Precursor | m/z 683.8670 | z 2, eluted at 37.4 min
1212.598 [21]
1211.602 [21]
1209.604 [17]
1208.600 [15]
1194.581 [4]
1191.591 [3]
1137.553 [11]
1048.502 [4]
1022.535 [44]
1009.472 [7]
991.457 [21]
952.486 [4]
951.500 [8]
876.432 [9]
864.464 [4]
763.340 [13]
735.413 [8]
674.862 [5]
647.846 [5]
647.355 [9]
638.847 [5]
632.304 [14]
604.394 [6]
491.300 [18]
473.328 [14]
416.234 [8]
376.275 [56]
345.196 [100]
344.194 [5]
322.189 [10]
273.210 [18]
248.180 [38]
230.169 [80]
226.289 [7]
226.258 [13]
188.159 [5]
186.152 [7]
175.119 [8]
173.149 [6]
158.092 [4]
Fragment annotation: 230.17 -> cleaved tag, 345.20 -> b1, 376.28 -> y1, 416.23 -> b2, 491.30 -> y2, 604.39 -> y3, 632.30 -> b4, 674.86 -> parent-H2O^2+, 735.41 -> y4, 763.34 -> b5, 864.46 -> y5, 876.43 -> b6, 951.50 -> y6, 991.46 -> b7, 1022.54 -> y7
Possible sequences:
  [+229.1629]-N[+0.9840]ASEMIDK[+229.1629] | firm
Calculated mass: 1365.7216 Da; Matched intensity: 60%; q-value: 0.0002; From protein: ATP synthase F(1) complex subunit gamma, mitochondrial (ATP5F1C, P36542); Position in protein: 263-270; Organism: Homo sapiens; Measured neutral mass: 1365.719 Da; Residues the ladder does not order: none

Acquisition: Organism: Homo sapiens. Recorded for this sample: strain: SaOS-2; material: osteosarcoma cells; tmt mix: MST4 overexpression and empty vector control, three replicates each. The proteins were cleaved with trypsin. Fragmentation was carried out by HCD, with Orbitrap Fusion as the instrument.